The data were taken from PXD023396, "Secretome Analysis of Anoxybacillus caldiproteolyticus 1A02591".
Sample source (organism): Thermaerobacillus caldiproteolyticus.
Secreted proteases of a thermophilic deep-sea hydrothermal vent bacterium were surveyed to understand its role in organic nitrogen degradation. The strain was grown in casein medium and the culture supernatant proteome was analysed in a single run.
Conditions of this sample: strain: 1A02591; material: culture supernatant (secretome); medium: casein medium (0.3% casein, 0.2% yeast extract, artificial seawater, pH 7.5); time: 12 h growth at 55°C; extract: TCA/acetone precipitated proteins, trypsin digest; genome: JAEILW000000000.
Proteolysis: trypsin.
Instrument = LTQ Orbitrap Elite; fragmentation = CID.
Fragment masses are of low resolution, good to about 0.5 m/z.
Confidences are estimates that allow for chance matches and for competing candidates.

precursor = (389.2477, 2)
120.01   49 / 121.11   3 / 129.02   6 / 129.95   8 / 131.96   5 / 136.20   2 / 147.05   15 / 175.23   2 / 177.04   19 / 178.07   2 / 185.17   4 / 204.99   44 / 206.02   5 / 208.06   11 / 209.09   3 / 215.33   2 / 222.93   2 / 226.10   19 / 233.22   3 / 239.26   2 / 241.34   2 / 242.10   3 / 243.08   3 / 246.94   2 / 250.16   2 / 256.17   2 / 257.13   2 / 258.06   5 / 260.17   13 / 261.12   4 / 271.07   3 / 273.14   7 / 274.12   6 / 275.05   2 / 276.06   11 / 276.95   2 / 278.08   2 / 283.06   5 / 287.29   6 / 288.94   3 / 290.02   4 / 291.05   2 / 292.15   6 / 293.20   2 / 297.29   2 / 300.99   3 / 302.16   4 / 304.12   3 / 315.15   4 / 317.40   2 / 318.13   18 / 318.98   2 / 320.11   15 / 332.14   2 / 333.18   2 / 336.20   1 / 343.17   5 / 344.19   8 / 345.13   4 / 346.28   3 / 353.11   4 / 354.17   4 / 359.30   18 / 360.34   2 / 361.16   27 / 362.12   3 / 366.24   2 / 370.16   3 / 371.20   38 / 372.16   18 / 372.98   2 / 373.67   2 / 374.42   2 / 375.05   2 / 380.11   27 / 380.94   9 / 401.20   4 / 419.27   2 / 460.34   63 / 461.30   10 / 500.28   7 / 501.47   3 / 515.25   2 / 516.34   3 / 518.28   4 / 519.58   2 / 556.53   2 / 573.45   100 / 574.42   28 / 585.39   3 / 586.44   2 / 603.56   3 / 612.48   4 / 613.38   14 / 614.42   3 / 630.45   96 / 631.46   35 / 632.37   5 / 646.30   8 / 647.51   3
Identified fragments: 147.05 = y1 +K, 260.17 = y2 +L, 359.30 = y3 +V, 460.34 = y4 +T, 573.45 = y5 +L, 630.45 = y6 +G, 204.99 = b2 +FG, 318.13 = b3 +L, 419.27 = b4 +T, 518.28 = b5 +V, 401.20 = b4-H2O, 500.28 = b5-H2O, 177.04 = a2, 613.38 = b6-H2O or y6-NH3, 380.11 = precursor-H2O++, 360.34 = y3 M+1, 461.30 = y4 M+1, 501.47 = b5-H2O M+1, 574.42 = y5 M+1
Proposed sequence: FGLTVLK (99%)
Mods: none; Formula: C38H64N8O9; Calculated monoisotopic mass: 776.4796 Da; Intensity explained: 51%; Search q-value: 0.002; From protein: Osmoprotectant transport system substrate-binding protein (HNR31_003633, A0A7V9ZAD5); Location: 223-229; Organism: Thermaerobacillus caldiproteolyticus; Precursor neutral mass: 776.481 Da